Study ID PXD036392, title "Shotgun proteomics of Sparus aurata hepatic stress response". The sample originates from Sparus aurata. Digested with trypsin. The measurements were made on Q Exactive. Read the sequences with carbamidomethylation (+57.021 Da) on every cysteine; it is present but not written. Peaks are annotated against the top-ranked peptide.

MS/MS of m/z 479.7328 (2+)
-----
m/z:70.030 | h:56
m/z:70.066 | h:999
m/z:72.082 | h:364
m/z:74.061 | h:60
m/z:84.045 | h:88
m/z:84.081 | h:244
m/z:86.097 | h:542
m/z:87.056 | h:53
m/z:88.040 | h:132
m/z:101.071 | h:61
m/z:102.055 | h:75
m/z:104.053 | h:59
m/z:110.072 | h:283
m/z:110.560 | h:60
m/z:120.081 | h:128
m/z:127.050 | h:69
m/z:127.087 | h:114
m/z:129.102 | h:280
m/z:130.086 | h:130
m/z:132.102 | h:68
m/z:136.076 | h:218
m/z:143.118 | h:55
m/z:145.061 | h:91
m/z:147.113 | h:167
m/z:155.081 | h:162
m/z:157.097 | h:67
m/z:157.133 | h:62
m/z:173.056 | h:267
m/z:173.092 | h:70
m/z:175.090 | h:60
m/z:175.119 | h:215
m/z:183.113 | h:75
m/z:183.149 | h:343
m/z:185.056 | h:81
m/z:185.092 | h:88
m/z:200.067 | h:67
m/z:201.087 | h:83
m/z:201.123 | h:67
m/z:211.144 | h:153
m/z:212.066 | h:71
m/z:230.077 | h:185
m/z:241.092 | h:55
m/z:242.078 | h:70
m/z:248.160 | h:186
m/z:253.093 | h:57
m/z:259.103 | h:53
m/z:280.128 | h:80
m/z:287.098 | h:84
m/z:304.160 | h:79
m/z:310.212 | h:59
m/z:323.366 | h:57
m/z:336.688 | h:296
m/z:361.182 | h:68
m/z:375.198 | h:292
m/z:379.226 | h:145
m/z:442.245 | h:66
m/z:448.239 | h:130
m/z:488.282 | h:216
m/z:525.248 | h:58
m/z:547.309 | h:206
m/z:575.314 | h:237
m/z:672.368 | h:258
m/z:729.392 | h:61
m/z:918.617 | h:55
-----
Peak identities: y1 +R at 175.119, y2 +E at 304.160, y3 +A at 375.198, y4 +L at 488.282, y5 +S at 575.314, y6 +P at 672.368, y6²⁺ at 336.688, y7 +G at 729.392, b2 +DG at 173.056, b3 +G at 230.077, b4 +G at 287.098, b3-H2O at 212.066, a1 at 88.040, a2 at 145.061, a4 at 259.103, internal GP-CO at 127.087, internal GP at 155.081, internal PS-CO at 157.097, internal AE-CO at 173.092, internal SL-H2O at 183.113, internal PS at 185.092, internal AE at 201.087, internal SL at 201.123, immonium P at 70.066, immonium E-H2O at 84.045, immonium L/I at 86.097, immonium E at 102.055
Sequences that fit:
1. DGGGPSLAER	0.99
Modifications: none; Elemental formula: C38H63N13O16; Error: -0.5 ppm; Matched intensity: 53%; From protein: Malectin (MLEC, A0A671X893); Position in protein: 27-36; Observed mass: 957.451 Da; Peptide ends: one end was not made by the enzyme